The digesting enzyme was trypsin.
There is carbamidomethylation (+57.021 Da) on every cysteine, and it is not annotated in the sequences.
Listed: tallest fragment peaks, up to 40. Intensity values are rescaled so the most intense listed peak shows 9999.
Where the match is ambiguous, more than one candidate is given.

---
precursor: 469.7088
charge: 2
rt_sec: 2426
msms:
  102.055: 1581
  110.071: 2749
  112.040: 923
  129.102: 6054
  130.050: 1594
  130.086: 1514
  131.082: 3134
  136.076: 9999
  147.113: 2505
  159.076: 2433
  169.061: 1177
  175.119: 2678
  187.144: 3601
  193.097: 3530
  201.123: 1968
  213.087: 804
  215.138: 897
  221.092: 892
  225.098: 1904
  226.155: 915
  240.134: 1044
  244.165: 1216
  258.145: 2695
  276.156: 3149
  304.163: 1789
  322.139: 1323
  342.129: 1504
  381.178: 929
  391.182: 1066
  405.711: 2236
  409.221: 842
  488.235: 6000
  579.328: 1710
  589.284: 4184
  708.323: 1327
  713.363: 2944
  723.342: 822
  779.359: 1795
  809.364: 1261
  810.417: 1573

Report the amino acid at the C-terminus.
K (lysine).

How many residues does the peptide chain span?
The peptide has 8 residues.

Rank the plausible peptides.
1) (+42.01)-SGYTPDEK (confidence 99%)

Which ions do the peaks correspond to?
102.06 a1
129.10 y1-H2O
130.05 b1
130.09 y1-NH3
136.08 imm(Y)
147.11 y1
159.08 a2
169.06 b2-H2O
193.10 int. GY-CO
213.09 int. PD
221.09 int. GY
258.15 y2-H2O
276.16 y2
322.14 a3
342.13 int. PDE
391.18 y3
488.24 y4
589.28 y5
809.36 y7

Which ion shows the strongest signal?
The peak at m/z 136.076 is imm(Y): the immonium ion of tyrosine.

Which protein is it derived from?
NADH dehydrogenase [ubiquinone] 1 beta subcomplex subunit 6 (Ndufb6, Q3UIU2), residues 2 to 9.

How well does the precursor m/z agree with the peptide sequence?
The computed m/z is 469.7087; the error is therefore +0.2 ppm.